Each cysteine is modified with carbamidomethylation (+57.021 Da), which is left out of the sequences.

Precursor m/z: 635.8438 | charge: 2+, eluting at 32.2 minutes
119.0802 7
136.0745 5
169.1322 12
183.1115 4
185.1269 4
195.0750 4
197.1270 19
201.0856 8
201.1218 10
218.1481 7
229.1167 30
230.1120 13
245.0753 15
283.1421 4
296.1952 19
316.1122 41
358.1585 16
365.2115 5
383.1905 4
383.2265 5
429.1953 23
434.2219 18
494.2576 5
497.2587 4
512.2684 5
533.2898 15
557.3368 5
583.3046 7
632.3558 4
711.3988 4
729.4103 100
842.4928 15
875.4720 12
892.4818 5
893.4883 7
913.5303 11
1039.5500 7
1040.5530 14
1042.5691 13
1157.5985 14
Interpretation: IDEALPVVSEAK
Reliability: confident
Other contenders: n/a
Monoisotopic mass: 1269.6816 Da
Precursor error: -6.8 ppm
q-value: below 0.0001
From protein: Cytochrome c biogenesis protein, transmembrane region (Fjoh_2139, A5FHZ7)
Neutral mass: 1269.673 Da
Order not shown by the fragments: S9-E10, A11-K12
Peaks accounted for: 169.1322 internal PV-CO | 185.1269 internal AL | 197.1270 internal PV | 201.0856 internal EA | 201.1218 a2 | 218.1481 y2 | 229.1167 b2 | 245.0753 internal DE | 296.1952 internal PVV | 316.1122 internal DEA | 358.1585 b3 | 365.2115 y7^2 | 383.2265 internal PVVS | 429.1953 b4 | 434.2219 y4 | 512.2684 internal PVVSE | 533.2898 y5 | 583.3046 internal PVVSEA | 632.3558 y6 | 711.3988 y7-H2O | 729.4103 y7 | 842.4928 y8 | 913.5303 y9 | 1042.5691 y10 | 1157.5985 y11

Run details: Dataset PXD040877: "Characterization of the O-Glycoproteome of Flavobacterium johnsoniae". Sample: Flavobacterium johnsoniae UW101. Sample conditions: strain: UW101; material: soluble fraction; extract: SDS-PAGE gel bands, trypsin digest. The peptides result from digestion with trypsin. Instrument of acquisition: Orbitrap Fusion Lumos.